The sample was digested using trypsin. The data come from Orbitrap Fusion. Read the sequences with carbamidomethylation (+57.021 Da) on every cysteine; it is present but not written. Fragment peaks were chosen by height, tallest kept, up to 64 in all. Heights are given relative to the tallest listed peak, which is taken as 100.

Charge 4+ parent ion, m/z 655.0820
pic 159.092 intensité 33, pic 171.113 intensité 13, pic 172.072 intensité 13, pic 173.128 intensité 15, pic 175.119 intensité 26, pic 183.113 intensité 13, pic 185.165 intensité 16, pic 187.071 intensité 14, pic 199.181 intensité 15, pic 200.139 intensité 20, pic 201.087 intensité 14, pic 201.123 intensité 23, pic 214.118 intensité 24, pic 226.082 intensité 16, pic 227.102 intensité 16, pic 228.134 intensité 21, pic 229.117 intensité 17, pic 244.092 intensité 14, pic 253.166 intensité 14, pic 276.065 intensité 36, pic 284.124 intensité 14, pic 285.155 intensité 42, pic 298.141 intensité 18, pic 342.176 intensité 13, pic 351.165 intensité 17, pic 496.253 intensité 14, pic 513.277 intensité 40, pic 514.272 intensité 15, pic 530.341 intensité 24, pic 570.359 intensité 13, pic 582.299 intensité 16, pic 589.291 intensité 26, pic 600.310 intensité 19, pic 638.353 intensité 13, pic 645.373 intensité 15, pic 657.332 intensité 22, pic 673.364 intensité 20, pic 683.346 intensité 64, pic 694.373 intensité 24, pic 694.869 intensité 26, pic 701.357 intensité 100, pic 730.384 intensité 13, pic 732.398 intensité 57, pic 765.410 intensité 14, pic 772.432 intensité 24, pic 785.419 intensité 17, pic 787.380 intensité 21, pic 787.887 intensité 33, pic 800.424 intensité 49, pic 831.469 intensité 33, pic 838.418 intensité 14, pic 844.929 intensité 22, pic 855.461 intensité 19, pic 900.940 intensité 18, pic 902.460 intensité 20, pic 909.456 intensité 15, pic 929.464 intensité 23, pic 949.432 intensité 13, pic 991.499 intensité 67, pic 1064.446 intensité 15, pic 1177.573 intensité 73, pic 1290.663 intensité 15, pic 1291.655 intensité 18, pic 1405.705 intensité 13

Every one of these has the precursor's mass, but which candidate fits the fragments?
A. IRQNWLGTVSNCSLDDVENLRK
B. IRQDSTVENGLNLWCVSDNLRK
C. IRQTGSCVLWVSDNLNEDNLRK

Option B, IRQDSTVENGLNLWCVSDNLRK. The b and y ions that match come to 1 for A, 16 for B and 4 for C.

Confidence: secure, 99%
Labelled peaks: 530.341: y(4), 645.373: y(5), 732.398: y(6), 831.469: y(7), 991.499: y(8), 496.253: y(8)++, 1177.573: y(9), 589.291: y(9)++, 1290.663: y(10), 844.929: y(14)++, 909.456: y(15)++, 513.277: b(4), 600.310: b(5), 701.357: b(6), 800.424: b(7), 929.464: b(8), 200.139: y(3)-NH3++, 900.940: y(15)-NH3++, 253.166: b(2)-NH3, 582.299: b(5)-H2O, 683.346: b(6)-H2O, 342.176: b(6)-H2O++, 673.364: a(6), 772.432: a(7), 171.113: internal GL, 172.072: internal NG, 173.128: internal TV-CO, 183.113: internal TV-H2O, 201.123: internal TV, 228.134: internal LN, 229.117: internal VE, 244.092: internal QD, 285.155: internal NGL, 159.092: imm(W)